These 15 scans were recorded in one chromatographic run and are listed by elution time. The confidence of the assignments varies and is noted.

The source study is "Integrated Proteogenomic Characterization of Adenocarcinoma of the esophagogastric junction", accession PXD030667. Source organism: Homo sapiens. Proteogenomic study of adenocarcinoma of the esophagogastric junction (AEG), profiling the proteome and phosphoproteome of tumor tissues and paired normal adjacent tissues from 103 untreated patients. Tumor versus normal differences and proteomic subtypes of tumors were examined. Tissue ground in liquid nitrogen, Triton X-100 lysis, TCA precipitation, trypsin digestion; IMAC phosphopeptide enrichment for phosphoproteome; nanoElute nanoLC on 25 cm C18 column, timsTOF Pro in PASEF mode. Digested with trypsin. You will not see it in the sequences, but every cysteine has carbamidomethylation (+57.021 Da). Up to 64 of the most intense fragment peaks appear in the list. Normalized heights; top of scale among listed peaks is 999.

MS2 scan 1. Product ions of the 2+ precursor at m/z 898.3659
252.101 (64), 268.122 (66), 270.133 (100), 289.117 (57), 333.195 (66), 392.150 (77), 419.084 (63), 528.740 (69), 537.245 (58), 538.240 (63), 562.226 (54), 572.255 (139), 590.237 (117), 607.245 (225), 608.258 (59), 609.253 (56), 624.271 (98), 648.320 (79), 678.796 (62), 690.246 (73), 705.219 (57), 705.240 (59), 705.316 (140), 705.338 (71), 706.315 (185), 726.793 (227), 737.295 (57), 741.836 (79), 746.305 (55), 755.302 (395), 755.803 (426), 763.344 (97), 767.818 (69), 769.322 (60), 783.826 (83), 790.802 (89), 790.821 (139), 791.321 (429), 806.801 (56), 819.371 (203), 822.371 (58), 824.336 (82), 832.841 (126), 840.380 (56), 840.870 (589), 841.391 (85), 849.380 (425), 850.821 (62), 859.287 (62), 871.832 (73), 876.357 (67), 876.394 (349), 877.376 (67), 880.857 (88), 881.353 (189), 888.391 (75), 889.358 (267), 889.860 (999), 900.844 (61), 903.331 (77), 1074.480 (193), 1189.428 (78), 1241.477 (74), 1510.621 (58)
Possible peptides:
1. QSAGPNS[Phospho]PTGGGGGGGSGGTR [90%]
Bonds covered: 8 of 20
From protein: Zinc finger SWIM domain-containing protein 8 (ZSWIM8, A7E2V4)
Residues: 47-67
Assignments: y14-H2O++ (528.740); b6-H2O (537.245); y15-H3PO4++ (572.255); b7-H3PO4 (624.271); b7-NH3 (705.219); y9 (705.338); y18-H3PO4++ (706.315); y17++ (726.793); y19-H3PO4++ (741.836); y18-H2O++ (746.305); y18++ (755.302); y18++ 13C (755.803); y19++ (790.821); y11 (819.371); b9-H3PO4 (822.371); prec-H3PO4++ (849.380); y12 (876.394); prec-H2O++ (889.358); prec-NH3++ (889.860); b9-NH3 (903.331); y14 (1074.480); y15 (1241.477)

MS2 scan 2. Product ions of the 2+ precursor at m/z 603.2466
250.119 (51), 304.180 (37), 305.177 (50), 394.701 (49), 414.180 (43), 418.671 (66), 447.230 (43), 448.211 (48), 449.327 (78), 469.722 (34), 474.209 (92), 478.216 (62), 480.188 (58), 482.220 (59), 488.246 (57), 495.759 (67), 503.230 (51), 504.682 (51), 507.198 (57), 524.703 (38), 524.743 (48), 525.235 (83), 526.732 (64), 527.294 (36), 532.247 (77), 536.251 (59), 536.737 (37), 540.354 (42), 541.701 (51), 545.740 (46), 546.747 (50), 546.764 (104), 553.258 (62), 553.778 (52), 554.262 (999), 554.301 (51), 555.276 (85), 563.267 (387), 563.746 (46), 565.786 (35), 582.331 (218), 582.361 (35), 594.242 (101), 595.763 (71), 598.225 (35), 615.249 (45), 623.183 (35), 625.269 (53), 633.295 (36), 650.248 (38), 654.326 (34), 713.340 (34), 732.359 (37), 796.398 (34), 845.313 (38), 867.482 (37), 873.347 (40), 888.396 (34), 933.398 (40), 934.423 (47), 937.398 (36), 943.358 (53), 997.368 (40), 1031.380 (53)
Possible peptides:
1. RFSEGT[Phospho]SADR [45%]
2. RFS[Phospho]EGTSADR [25%]
3. RFSEGTS[Phospho]ADR [15%]
The doubt is over which residue is modified.
From protein: 26S proteasome regulatory subunit 10B (PSMC6, P62333)
Residues: 242-251
Assignments, assuming the first: b2 (304.180); y4 (448.211); b4-NH3 (503.230); b9-H2O++ (507.198); prec-H3PO4++ (554.262); prec-H2O++ (594.242); b7 (845.313); b9-H3PO4 (933.398); b9 (1031.380)

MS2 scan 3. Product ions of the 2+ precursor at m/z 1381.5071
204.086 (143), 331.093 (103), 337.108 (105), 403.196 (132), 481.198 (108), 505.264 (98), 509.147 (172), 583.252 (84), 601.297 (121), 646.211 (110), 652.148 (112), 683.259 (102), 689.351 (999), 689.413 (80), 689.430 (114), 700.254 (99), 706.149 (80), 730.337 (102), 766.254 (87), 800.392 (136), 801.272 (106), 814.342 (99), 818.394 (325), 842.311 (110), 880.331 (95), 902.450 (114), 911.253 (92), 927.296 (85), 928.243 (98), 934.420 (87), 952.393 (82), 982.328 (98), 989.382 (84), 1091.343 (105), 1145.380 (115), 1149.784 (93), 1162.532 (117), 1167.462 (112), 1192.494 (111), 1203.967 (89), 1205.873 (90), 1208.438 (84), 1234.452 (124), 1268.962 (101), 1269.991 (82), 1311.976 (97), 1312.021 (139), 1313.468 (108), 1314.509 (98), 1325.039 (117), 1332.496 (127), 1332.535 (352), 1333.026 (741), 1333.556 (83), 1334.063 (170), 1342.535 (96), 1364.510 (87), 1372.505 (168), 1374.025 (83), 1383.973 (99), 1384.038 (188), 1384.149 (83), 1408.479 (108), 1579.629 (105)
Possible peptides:
1. KEQES[Phospho]DEEEEEEEEDEPSGATTR [60%]
2. none of these [40%]
Assignments: y5 (505.264); y7 (689.351); y8-H2O (800.392); y8 (818.394); y21-H3PO4++ (1203.967); b10 (1313.468); prec-H3PO4++ (1332.535); prec-H3PO4++ 13C (1333.026); prec-H2O++ (1372.505)

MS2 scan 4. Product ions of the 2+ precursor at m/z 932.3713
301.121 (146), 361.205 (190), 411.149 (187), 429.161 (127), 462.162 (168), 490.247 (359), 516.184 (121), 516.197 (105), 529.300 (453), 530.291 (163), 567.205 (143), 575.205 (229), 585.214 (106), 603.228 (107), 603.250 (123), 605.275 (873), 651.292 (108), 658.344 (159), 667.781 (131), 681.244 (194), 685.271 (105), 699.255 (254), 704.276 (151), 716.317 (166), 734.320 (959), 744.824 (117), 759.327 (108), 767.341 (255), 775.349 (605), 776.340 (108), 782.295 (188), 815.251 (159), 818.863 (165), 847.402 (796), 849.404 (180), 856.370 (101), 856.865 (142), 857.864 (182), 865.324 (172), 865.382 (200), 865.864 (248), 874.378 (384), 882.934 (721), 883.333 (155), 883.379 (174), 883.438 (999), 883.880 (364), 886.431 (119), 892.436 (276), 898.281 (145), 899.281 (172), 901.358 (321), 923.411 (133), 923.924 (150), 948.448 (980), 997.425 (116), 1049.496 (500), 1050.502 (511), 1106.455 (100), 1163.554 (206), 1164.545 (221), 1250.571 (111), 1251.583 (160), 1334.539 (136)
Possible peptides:
1. ESTES[Phospho]SNTTIEDEDVK [75%]
2. EST[Phospho]ESSNTTIEDEDVK [20%]
The doubt is over which residue is modified.
From protein: Calcium/calmodulin-dependent protein kinase type II subunit delta (CAMK2D, Q13557)
Residues: 329-344
Assignments, assuming the first: y3 (361.205); b4-H2O (429.161); y4 (490.247); b5-H3PO4 (516.197); b6-H3PO4 (603.228); y5 (605.275); y6-H2O (716.317); y6 (734.320); y14-H3PO4++ (775.349); b7 (815.251); y15-H3PO4++ (818.863); y7 (847.402); prec-H3PO4++ (883.379); prec-H3PO4++ 13C (883.880); b8-H2O (898.281); y8 (948.448); y9 (1049.496); y9 13C (1050.502); y10 (1163.554); y11 (1250.571); y11 13C (1251.583)

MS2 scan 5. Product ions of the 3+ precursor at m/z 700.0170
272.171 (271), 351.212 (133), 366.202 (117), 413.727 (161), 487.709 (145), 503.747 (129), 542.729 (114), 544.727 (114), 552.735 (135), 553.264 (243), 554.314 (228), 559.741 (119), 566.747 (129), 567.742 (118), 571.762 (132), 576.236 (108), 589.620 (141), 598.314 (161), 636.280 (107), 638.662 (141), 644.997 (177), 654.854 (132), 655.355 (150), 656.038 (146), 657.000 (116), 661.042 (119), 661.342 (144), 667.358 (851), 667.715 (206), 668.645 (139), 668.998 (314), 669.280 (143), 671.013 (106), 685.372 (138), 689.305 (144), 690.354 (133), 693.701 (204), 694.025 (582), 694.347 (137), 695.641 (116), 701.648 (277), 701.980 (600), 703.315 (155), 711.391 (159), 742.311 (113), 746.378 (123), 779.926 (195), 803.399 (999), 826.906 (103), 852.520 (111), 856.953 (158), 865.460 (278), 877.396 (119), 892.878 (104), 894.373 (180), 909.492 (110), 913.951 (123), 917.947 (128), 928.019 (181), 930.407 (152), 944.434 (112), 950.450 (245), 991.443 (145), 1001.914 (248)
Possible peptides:
1. SPPPRPPPPAINSLHTS[Phospho]PR [50%]
2. LEREFAIQSQIT[Phospho]EAARR [10%]
3. none of these [40%]
Another sequence also explains some of the peaks.
Assignments, assuming the first: y2 (272.171); internal-PPR (351.212); b8++ (413.727); y8-NH3++ (487.709); b11++ (554.314); y17+++ (638.662); b13++ (654.854); b13++ 13C (655.355); prec-H3PO4+++ (667.358); y18+++ (671.013); prec-H2O+++ (694.025); prec-NH3+++ (694.347); b14++ (711.391); b15++ (779.926); y7 (877.396); b17++ (913.951); y8 (991.443)

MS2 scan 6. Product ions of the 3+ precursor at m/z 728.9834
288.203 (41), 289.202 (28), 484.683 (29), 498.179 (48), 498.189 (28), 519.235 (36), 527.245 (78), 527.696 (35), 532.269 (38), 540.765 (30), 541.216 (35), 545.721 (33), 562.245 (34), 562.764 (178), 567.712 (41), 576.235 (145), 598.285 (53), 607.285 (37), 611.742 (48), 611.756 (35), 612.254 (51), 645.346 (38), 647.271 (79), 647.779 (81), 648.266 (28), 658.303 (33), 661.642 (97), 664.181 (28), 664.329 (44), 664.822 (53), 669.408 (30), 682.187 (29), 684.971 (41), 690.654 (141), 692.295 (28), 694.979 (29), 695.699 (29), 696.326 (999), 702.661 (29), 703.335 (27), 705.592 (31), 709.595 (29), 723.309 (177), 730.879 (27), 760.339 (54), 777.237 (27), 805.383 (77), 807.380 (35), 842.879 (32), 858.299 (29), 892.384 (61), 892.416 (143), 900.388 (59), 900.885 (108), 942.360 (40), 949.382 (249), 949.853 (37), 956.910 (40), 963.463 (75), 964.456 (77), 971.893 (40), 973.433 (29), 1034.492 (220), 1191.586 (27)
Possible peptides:
1. NYS[Phospho]REQHGVAASCLEDLR [99%]
Bonds covered: 9 of 17
From protein: DNA fragmentation factor subunit alpha (DFFA, O00273)
Residues: 26-43
Assignments: y2 (288.203); b7++ (498.189); b9-H3PO4++ (527.245); y4 (532.269); b10-H3PO4++ (562.764); b9-NH3++ (567.712); b9++ (576.235); b11-H3PO4++ (598.285); b10++ (611.756); b10++ 13C (612.254); y5 (645.346); b11++ (647.271); y12++ (664.329); prec-H3PO4+++ (696.326); prec-NH3+++ (723.309); b6-H3PO4 (760.339); y6 (805.383); b15-H3PO4++ (842.879); b6 (858.299); y7 (892.416); b16-H3PO4++ (900.388); b16-H3PO4++ 13C (900.885); b16++ (949.382); y8 (963.463); y9 (1034.492)

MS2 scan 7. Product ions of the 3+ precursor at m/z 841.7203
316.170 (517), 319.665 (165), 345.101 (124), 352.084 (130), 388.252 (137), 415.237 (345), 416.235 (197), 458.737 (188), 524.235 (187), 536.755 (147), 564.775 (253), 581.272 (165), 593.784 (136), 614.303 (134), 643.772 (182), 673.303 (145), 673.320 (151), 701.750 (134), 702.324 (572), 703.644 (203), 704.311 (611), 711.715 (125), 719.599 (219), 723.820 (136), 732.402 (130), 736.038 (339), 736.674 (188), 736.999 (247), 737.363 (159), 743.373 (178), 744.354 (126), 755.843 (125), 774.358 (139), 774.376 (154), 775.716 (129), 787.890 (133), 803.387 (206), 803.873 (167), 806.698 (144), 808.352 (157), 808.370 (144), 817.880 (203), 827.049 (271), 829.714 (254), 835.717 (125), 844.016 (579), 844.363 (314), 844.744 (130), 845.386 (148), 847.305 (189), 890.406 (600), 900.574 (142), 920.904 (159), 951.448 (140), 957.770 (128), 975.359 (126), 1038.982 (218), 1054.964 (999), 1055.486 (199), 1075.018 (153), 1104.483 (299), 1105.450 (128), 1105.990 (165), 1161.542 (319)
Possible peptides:
1. AMIVPSS[Phospho]PSKTPEEVSTPAEEEK [25%]
2. AMIVPSSPSKT[Phospho]PEEVSTPAEEEK [20%]
3. AMIVPSSPS[Phospho]KTPEEVSTPAEEEK [10%]
4. AMIVPS[Phospho]SPSKTPEEVSTPAEEEK [5%]
5. none of these [40%]
The doubt is over which residue is modified.
Assignments, assuming the first: b3 (316.170); b4 (415.237); b11-H2O++ (581.272); y6 (702.324); y21+++ (774.358); y7 (803.387); b15-H2O++ (808.370); prec-H2O+++ (835.717); y8 (890.406); b18-NH3++ (951.448); y19++ (1054.964); y20++ (1104.483); b11-H2O (1161.542)

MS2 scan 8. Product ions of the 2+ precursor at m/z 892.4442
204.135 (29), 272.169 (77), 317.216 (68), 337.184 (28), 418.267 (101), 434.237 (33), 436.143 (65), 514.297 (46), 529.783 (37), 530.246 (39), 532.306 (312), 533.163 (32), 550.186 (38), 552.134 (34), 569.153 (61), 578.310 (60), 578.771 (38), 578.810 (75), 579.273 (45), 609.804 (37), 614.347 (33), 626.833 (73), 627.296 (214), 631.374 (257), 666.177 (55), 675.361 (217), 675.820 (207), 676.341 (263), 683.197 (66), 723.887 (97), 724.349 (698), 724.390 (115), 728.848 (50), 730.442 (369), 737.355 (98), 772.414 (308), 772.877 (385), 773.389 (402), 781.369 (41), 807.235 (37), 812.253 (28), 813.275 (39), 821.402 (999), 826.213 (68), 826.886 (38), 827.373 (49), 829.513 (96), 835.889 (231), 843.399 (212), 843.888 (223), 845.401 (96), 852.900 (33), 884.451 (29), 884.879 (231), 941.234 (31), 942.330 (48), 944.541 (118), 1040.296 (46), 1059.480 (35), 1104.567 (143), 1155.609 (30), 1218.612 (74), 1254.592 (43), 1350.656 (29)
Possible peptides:
1. AAPPPPPPPPPLESS[Phospho]PR [80%]
2. AAPPPPPPPPPLES[Phospho]SPR [20%]
The doubt is over which residue is modified.
From protein: E3 ubiquitin-protein ligase UBR4 (UBR4, Q5T4S7)
Residues: 606-622
Assignments, assuming the first: y2 (272.169); b4 (337.184); b5 (434.237); y10-H3PO4++ (529.783); y9++ (530.246); y11-H3PO4++ (578.310); y10++ (578.771); y11-H3PO4++ 13C (578.810); y10++ 13C (579.273); y12-H3PO4++ (626.833); y11++ (627.296); y13-H3PO4++ (675.361); y12++ (675.820); y14-H3PO4++ (723.887); y13++ (724.349); y14-H3PO4++ 13C (724.390); y15-H3PO4++ (772.414); y14++ (772.877); y15++ (821.402); y9 (1059.480); y11-H3PO4 (1155.609)

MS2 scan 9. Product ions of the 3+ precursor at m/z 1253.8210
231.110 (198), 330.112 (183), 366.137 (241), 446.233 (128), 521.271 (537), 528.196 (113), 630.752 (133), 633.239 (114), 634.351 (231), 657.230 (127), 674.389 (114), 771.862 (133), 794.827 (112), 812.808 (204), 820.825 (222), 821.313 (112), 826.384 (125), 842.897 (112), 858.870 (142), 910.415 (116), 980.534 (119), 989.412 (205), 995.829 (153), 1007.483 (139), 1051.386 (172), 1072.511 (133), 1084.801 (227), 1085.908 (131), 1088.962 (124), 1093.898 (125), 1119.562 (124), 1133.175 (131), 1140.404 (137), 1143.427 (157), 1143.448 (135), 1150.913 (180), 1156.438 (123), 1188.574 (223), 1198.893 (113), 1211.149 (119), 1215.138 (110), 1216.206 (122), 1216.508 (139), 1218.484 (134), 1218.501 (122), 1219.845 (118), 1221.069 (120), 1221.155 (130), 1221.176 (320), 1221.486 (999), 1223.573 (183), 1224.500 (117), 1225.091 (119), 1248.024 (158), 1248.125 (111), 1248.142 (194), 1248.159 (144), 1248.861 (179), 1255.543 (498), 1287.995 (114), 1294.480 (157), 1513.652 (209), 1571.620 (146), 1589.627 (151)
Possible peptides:
1. TGEEREEEEEEQISES[Phospho]ES[Phospho]EDEENEIIYNPK [25%]
2. TGEEREEEEEEQIS[Phospho]ES[Phospho]ESEDEENEIIYNPK [15%]
3. TGEEREEEEEEQIS[Phospho]ESES[Phospho]EDEENEIIYNPK [15%]
4. none of these [45%]
The doubt is over which residue is modified.
Assignments, assuming the first: y4 (521.271); y5 (634.351); b13++ (794.827); y9 (1119.562); b19++ (1198.893); b10 (1218.484); prec-H3PO4+++ (1221.155); prec-NH3+++ (1248.142); b13-NH3 (1571.620)

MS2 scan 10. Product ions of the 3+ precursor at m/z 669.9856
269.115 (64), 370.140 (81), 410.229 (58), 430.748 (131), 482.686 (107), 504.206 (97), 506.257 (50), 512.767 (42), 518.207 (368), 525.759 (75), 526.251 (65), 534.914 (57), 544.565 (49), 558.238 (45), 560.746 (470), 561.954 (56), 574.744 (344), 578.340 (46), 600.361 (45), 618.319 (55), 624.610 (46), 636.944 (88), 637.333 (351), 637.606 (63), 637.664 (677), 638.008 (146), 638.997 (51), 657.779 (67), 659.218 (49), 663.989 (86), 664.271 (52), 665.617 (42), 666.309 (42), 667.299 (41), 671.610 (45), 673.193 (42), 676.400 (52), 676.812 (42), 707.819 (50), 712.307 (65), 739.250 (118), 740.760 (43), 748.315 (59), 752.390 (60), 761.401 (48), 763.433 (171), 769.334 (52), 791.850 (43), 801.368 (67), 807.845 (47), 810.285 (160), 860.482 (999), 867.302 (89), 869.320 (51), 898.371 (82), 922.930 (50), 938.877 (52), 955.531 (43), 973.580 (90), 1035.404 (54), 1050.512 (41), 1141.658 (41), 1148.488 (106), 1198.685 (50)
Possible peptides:
1. RYS[Phospho]DHAGPAIPSVVAYPK [98%]
Bonds covered: 10 of 17
From protein: MAP/microtubule affinity-regulating kinase 3 (MARK3, P27448)
Residues: 417-434
Assignments: y8++ (430.748); b8++ (482.686); b9++ (518.207); b10-H3PO4++ (525.759); b10++ (574.744); prec-H3PO4+++ (637.333); prec-H3PO4+++ 13C (637.664); b12-H2O++ (657.779); prec-H2O+++ (663.989); y6 (676.400); b13-NH3++ (707.819); b6-H3PO4 (712.307); b5 (739.250); b15-H3PO4++ (752.390); y15++ (761.401); y7 (763.433); b7-H3PO4 (769.334); b15++ (801.368); b6 (810.285); y8 (860.482); b7 (867.302); b17-NH3++ (922.930); y9 (973.580); b9 (1035.404); b10-H3PO4 (1050.512); y11 (1141.658); b10 (1148.488); y12 (1198.685)

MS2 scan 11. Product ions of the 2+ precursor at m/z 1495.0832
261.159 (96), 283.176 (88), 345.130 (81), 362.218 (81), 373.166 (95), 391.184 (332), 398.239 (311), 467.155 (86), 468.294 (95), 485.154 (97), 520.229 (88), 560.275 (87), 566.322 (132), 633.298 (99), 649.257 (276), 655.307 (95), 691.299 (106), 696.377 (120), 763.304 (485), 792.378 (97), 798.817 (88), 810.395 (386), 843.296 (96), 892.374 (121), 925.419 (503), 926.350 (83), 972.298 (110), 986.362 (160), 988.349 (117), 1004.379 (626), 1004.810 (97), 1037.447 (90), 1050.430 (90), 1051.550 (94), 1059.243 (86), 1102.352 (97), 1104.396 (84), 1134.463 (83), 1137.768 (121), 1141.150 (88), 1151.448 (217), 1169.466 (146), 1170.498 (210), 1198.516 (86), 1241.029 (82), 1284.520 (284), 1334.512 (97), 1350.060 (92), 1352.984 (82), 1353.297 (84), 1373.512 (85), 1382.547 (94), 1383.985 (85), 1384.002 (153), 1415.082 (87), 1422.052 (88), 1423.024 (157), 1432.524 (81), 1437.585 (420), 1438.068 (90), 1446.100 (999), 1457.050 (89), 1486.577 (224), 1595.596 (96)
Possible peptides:
1. KPATPAEDDEDDDIDLFGS[Phospho]DNEEEDK [90%]
Bonds covered: 11 of 25
From protein: Elongation factor 1-delta (EEF1D, P29692)
Residues: 144-169
Assignments: internal-LF (261.159); y3-H2O (373.166); y3 (391.184); b4 (398.239); y4 (520.229); b6 (566.322); y5 (649.257); y6 (763.304); b8-H2O (792.378); b8 (810.395); b9 (925.419); y9-H3PO4 (1004.379); b10-NH3 (1037.447); y9 (1102.352); y10-H3PO4 (1151.448); b12 (1284.520); y24-H2O++ (1373.512); b25++ (1422.052); prec-H3PO4++ (1446.100); prec-NH3++ (1486.577)

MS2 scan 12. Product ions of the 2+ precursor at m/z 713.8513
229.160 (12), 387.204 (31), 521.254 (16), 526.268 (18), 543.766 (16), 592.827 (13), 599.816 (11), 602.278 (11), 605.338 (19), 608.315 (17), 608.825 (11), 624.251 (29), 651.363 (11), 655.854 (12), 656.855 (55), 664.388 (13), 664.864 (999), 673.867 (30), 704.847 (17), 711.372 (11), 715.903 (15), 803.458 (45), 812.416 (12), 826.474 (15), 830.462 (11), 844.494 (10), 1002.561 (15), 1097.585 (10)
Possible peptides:
1. ILCLFRPQS[Phospho]GR [90%]
Bonds covered: 2 of 10
From protein: 5-hydroxymethyl-dUMP N-hydrolase (DNPH1, O43598)
Residues: 115-125
Assignments: b3 (387.204); y5-H3PO4 (526.268); y10-H3PO4++ (608.315); y5 (624.251); prec-H3PO4++ (664.864); prec-H2O++ (704.847); b6 (803.458); b9-H3PO4 (1097.585)

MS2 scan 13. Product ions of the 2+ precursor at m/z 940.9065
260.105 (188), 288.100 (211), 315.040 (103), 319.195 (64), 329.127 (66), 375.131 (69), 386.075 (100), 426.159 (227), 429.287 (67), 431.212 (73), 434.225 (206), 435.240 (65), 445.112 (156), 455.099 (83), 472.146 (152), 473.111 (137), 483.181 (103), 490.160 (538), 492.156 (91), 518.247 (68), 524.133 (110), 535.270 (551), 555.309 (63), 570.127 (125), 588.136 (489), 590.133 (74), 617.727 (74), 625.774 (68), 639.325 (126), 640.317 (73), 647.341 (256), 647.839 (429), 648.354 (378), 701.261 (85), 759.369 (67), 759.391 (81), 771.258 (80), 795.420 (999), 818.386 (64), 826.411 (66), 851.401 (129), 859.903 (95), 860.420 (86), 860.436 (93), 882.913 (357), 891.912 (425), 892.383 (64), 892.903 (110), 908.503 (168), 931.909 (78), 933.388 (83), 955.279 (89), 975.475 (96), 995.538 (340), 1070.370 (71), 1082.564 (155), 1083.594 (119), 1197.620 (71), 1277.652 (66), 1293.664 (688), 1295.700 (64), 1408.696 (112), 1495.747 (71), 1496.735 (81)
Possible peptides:
1. M[Oxidation]S[Phospho]ASDPNSSIFLTDTAK [98%]
Bonds covered: 12 of 16
From protein: Tryptophan--tRNA ligase, cytoplasmic (WARS1, P23381)
Residues: 350-366
Assignments: b3-H3PO4 (288.100); b2 (315.040); y3 (319.195); b4-H3PO4 (375.131); b3 (386.075); internal-LTDT (431.212); y4 (434.225); a4 (445.112); b4-H2O (455.099); b4 (473.111); b5-H3PO4 (490.160); y5-NH3 (518.247); y5 (535.270); b5-H2O (570.127); b5 (588.136); y12++ (647.341); y6 (648.354); b7-H3PO4 (701.261); y7 (795.420); y16-H3PO4++ (818.386); prec-H3PO4++ (891.912); y8 (908.503); prec-H2O++ (931.909); b9-H2O (955.279); y9 (995.538); y10 (1082.564); y12 (1293.664); y13 (1408.696); y14 (1495.747)

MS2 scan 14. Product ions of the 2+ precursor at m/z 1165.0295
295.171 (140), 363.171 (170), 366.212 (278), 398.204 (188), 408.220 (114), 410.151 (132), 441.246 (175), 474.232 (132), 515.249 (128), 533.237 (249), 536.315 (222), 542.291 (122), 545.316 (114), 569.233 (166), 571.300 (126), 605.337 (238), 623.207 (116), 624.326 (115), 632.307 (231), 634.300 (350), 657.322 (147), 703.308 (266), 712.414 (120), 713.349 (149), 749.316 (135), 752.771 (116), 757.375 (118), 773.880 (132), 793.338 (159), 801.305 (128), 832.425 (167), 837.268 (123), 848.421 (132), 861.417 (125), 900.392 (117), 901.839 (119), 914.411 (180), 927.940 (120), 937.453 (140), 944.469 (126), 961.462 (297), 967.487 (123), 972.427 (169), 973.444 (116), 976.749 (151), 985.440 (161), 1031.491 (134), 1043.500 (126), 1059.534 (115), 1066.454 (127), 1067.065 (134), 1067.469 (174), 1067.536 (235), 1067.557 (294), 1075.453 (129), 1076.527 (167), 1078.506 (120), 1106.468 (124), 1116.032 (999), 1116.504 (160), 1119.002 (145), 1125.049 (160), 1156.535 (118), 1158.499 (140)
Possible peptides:
1. VAAS[Phospho]PKS[Phospho]PTAALNESLVECPK [90%]
Bonds covered: 6 of 20
From protein: Centrosomal protein of 55 kDa (CEP55, Q53EZ4)
Residues: 422-442
Assignments: b5-H3PO4 (408.220); y4 (533.237); b6-H3PO4 (536.315); y5 (632.307); b6 (634.300); y12-NH3++ (657.322); b7-H3PO4 (703.308); b14++ (749.316); b7 (801.305); y7 (832.425); y8 (961.462); b11-H3PO4 (1043.500); prec-H3PO4++ (1116.032); prec-NH3++ (1156.535)

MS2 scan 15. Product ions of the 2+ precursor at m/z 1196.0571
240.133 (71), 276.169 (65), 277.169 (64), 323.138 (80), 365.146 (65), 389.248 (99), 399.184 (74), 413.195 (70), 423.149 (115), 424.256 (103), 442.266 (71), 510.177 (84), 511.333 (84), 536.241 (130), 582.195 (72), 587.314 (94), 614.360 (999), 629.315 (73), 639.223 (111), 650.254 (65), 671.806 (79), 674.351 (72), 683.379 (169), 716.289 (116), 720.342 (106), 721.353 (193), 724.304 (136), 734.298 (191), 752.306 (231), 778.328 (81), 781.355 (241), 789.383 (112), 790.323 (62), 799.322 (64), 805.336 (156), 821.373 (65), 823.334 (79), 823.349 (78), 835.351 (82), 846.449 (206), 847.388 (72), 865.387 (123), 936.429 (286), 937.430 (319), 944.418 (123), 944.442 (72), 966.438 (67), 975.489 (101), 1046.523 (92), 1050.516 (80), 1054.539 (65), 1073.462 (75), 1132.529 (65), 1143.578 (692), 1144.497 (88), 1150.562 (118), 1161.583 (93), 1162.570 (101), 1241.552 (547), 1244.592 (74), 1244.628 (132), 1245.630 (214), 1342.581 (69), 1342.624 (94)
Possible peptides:
1. AILGSYDSELTPAEYS[Phospho]PQLTR [99%]
Bonds covered: 12 of 20
From protein: Mitotic spindle assembly checkpoint protein MAD1 (MAD1L1, Q9Y6D9)
Residues: 413-433
Assignments: y2 (276.169); y3 (389.248); internal-TPAE (399.184); internal-GSYD (423.149); b5-H2O (424.256); b5 (442.266); b6-H2O (587.314); y5 (614.360); y11++ (671.806); y6-H3PO4 (683.379); b7 (720.342); y6 (781.355); b8-H2O (789.383); y7-H3PO4 (846.449); b9 (936.429); b9 13C (937.430); y7 (944.418); y16-H2O++ (966.438); y8-H3PO4 (975.489); y9-H3PO4 (1046.523); y8 (1073.462); y10-H3PO4 (1143.578); y9 (1144.497); b11 (1150.562); y10 (1241.552); y11-H3PO4 (1244.628)